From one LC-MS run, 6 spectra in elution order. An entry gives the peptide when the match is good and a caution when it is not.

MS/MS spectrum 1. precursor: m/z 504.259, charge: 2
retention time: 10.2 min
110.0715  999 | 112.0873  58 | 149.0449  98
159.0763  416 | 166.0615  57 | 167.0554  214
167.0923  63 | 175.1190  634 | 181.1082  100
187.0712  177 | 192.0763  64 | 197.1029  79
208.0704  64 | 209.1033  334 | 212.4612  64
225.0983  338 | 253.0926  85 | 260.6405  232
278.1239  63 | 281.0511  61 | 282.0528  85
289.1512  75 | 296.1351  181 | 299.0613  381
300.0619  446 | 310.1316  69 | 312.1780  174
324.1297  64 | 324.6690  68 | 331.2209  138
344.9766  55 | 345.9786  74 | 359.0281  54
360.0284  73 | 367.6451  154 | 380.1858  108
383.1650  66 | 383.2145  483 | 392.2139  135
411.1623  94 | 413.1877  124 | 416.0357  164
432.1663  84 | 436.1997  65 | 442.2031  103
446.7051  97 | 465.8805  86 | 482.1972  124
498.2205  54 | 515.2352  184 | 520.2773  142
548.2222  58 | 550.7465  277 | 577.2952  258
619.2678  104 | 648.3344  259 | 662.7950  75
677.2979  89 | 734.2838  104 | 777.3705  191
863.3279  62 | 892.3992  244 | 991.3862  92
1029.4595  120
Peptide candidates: unassigned

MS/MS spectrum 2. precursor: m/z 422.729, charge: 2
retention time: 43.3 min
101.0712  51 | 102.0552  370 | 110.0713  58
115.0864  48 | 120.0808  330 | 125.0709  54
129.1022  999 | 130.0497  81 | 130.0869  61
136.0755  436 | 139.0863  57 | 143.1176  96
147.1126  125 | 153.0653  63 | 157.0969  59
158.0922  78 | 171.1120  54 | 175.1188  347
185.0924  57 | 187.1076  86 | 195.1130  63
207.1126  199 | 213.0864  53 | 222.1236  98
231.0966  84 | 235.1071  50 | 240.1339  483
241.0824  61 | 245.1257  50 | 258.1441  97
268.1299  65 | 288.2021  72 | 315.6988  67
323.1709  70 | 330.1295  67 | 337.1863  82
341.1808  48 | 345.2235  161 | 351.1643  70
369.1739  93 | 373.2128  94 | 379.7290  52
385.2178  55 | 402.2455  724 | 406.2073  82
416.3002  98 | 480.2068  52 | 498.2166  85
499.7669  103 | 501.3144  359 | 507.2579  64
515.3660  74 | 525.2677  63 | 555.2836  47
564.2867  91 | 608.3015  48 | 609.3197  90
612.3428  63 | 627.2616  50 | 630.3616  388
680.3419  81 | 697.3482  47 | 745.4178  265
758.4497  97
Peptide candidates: no peptide assigned
A peptide near this m/z would explain some peaks: EKPSTEEEKEVGGLR [z=4] - y1 175.1188, b2 258.1441, y2 288.2021, y3 345.2235, y4 402.2455, y5 501.3144, y6 630.3616, y7 758.4497

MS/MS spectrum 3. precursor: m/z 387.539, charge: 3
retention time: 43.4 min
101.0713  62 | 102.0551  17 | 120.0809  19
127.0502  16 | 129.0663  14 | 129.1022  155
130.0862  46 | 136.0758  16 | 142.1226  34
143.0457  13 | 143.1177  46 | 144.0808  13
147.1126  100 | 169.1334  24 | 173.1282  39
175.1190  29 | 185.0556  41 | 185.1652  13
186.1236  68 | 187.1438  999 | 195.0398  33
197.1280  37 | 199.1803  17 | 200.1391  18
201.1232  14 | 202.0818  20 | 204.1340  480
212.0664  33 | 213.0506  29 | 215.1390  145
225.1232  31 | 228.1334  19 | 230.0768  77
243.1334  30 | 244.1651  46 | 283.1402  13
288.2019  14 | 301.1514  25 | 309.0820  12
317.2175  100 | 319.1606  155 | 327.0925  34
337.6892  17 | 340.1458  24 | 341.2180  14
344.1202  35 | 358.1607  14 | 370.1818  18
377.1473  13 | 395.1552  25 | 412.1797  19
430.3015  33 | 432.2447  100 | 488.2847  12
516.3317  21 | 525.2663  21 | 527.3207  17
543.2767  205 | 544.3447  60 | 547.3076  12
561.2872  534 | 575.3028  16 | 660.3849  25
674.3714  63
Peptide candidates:
* TLEELEELGK (probable, 85%)
* another sequence or form (outside chance, 15%)
Molecular formula: C50H85N11O20; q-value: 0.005; From protein: U3 small nucleolar RNA-associated protein 14 homolog A (Utp14a, Q640M1); Organism: Mus musculus
Peak identities: [(147.1126, "y1"), (204.1340, "y2"), (317.2175, "y3"), (575.3028, "y5"), (215.1390, "b2"), (129.1022, "y1-H2O"), (130.0862, "y1-NH3"), (186.1236, "y2-H2O"), (197.1280, "b2-H2O"), (187.1438, "a2"), (225.1232, "internal LE-H2O"), (243.1334, "internal LE"), (102.0551, "immonium E")]
Probable second peptide in the scan: TIELDGK [z=2] - y3 319.1606, y4 432.2447, y5 561.2872, y6 674.3714

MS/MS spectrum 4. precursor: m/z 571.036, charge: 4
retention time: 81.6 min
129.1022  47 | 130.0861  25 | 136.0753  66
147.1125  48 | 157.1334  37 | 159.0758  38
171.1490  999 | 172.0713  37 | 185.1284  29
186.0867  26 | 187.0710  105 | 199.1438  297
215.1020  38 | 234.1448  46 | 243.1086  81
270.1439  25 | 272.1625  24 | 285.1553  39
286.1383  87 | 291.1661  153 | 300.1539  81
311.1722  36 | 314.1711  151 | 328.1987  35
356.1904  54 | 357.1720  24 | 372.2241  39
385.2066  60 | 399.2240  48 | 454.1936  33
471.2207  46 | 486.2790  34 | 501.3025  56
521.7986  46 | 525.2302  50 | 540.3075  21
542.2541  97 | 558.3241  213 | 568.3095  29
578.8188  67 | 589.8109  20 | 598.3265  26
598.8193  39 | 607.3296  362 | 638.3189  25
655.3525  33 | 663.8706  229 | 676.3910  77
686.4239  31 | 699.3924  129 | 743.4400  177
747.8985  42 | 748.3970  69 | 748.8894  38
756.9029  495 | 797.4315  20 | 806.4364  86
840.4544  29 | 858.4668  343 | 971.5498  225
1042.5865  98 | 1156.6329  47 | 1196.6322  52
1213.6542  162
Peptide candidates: no confident match

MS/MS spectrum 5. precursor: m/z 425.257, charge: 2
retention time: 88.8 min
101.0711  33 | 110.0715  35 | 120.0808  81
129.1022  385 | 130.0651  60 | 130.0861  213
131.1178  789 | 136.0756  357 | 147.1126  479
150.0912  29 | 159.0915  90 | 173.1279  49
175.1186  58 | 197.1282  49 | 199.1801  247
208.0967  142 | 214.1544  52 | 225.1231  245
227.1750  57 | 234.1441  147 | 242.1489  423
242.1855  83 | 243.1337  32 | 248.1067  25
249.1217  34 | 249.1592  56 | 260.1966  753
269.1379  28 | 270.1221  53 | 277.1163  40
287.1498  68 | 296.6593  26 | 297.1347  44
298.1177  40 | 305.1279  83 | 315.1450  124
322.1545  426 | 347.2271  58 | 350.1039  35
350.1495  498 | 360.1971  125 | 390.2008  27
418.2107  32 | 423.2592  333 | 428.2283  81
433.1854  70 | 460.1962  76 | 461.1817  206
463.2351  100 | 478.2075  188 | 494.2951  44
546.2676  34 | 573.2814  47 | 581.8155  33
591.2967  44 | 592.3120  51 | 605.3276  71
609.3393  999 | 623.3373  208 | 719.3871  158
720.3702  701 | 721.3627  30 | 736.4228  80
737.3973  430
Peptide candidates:
* LIEFLSK (probable, 90%)
Molecular formula: C41H68N8O11; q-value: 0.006
Peak identities: [(147.1126, "y1"), (234.1441, "y2"), (347.2271, "y3"), (494.2951, "y4"), (623.3373, "y5"), (736.4228, "y6"), (227.1750, "b2"), (129.1022, "y1-H2O"), (130.0861, "y1-NH3"), (605.3276, "y5-H2O"), (360.1971, "y6-NH3++"), (199.1801, "a2"), (120.0808, "immonium F")]

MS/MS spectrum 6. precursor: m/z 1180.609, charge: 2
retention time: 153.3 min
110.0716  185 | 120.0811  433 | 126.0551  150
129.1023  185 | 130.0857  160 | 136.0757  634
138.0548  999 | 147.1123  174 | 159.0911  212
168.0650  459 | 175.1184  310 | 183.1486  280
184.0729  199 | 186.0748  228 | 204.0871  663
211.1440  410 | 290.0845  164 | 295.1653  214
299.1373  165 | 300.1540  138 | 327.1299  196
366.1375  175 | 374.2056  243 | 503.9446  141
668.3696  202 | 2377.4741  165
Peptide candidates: no confident match

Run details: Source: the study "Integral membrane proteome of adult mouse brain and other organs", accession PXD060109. The sample was taken from Mus musculus. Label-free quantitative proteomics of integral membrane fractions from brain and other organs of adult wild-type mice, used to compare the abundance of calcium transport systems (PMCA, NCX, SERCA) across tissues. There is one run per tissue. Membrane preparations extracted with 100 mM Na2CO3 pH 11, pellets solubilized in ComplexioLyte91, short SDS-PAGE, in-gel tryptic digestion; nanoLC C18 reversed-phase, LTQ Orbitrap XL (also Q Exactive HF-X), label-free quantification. Sample details: genotype: wild type; material: lung; extract: integral membrane fraction (carbonate-extracted); time: adult. Digestion protease: trypsin.